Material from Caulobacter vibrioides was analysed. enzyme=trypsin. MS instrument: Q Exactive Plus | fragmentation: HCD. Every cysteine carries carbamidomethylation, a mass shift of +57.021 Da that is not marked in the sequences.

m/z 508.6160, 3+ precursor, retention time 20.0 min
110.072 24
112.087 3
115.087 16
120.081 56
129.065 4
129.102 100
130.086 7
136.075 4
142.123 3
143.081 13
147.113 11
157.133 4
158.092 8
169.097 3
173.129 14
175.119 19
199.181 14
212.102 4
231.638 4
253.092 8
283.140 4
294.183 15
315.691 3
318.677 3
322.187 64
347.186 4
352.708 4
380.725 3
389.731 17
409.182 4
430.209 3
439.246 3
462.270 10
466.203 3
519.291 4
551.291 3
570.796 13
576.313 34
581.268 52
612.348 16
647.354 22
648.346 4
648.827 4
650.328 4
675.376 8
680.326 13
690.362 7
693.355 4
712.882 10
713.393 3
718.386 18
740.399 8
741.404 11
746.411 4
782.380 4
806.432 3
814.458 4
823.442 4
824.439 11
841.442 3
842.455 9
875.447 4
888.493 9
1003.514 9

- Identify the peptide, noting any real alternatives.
    VKGVHDGLAAGGPAFK (prob. 99%)

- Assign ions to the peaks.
  110.07: imm(H), 120.08: imm(F), 129.10: y1-H2O, 130.09: y1-NH3, 147.11: y1, 212.10: internal GGP, 231.64: y4++, 283.14: internal AGGP, 294.18: y2, 318.68: b6++, 347.19: b7++, 409.18: internal GVHD, 439.25: b9++, 462.27: y4, 519.29: y5, 570.80: y12++, 576.31: y6, 647.35: y7, 648.83: y14++, 693.36: b7, 712.88: y15++, 718.39: y8, 888.49: y10, 1003.51: y11

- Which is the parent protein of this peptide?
  Inositol ABC transporter, periplasmic inositol-binding protein IbpA (ibpA, A0A0H3C834), residues 179 to 194.